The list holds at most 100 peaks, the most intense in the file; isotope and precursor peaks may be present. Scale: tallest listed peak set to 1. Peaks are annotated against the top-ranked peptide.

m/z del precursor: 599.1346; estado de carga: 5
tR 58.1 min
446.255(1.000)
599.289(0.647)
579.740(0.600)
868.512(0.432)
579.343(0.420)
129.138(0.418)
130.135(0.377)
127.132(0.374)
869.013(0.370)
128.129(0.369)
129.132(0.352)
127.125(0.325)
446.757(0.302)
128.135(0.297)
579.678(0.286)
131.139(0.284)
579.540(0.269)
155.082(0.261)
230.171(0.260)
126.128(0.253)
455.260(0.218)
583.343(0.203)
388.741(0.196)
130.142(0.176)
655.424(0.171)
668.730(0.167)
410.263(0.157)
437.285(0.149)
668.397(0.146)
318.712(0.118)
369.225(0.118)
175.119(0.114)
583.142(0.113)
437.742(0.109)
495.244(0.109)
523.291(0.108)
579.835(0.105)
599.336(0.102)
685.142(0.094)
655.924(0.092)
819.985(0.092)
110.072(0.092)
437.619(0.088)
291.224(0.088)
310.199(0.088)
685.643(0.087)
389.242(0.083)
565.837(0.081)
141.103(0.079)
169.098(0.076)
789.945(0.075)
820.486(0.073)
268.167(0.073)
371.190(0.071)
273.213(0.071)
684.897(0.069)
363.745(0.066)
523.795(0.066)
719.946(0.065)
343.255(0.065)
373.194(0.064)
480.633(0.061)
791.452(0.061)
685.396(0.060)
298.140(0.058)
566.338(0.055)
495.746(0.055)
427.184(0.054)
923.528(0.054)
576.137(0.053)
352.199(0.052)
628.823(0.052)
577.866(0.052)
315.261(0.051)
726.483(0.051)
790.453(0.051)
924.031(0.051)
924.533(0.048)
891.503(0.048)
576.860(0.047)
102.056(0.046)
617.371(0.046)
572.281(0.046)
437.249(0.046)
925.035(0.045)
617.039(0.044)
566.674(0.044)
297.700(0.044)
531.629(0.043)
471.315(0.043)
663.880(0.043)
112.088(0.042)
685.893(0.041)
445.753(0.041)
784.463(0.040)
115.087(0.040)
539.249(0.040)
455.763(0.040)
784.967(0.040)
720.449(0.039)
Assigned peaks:
- immonium E, 102.056
- immonium H, 110.072
- immonium R-NH3, 112.088
- reporter, 126.128
- reporter, 127.125
- reporter, 127.132
- reporter, 128.129
- reporter, 128.135
- reporter, 129.132
- reporter, 129.138
- reporter, 130.135
- reporter, 130.142
- reporter, 131.139
- int PA-CO, 141.103
- int PG, 155.082
- int PA, 169.098
- y1, 175.119
- tag ion, 230.171
- int PGL, 268.167
- int PAE, 298.140
- b3-NH3^2, 310.199
- a1, 315.261
- b3^2, 318.712
- b1, 343.255
- y3-NH3, 352.199
- y4^2, 363.745
- y3, 369.225
- b5-H3PO4^2, 388.741
- b5-H3PO4^2 iso1, 389.242
- int PAEE, 427.184
- y7^3, 437.285
- y7^3 iso1, 437.619
- b6-H3PO4^2, 446.255
- b6-H3PO4^2 iso1, 446.757
- b6^2, 495.244
- b6^2 iso1, 495.746
- b8-H3PO4^2, 523.291
- b8-H3PO4^2 iso1, 523.795
- b8^2, 572.281
- y11^3, 579.343
- prec-H3PO4^5, 579.540
- y11^3 iso1, 579.678
- prec-H3PO4^5 iso1, 579.740
- b9-H3PO4^2, 579.835
- y12^3, 617.039
- y12^3 iso1, 617.371
- b9^2, 628.823
- y7^2, 655.424
- y7^2 iso1, 655.924
- b11-H3PO4^2, 663.880
- y14^3, 668.397
- y14^3 iso1, 668.730
- y8^2, 719.946
- y8^2 iso1, 720.449
- y4, 726.483
- y9^2, 784.463
- y9^2 iso1, 784.967
- y10^2, 819.985
- y10^2 iso1, 820.486
- y11^2, 868.512
- y11^2 iso1, 869.013
- b6-H3PO4, 891.503
Hits:
* [+229.1629]-IHRAS[+79.9663]DPGLPAEEPK[+229.1629]EK[+229.1629]PPR (secure)
Modified residues: a TMT 6/10/11-plex tag on the N-terminus, phosphorylation on S5, a TMT 6/10/11-plex tag on K15 and a TMT 6/10/11-plex tag on K17 | Formula: C121[13C]12H219N33[15N]3O39P | Monoisotopic mass: 2990.6311 Da | Precursor mass error: +1.8 ppm | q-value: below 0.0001 | Protein: Multifunctional protein CAD (Cad, B2RQC6) | Location: 1855-1874 | Observed mass: 2990.637 Da

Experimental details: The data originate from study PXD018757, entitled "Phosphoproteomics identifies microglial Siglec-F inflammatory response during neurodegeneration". The sample comes from Mus musculus. Protease used: trypsin. The experiment used HCD for fragmentation.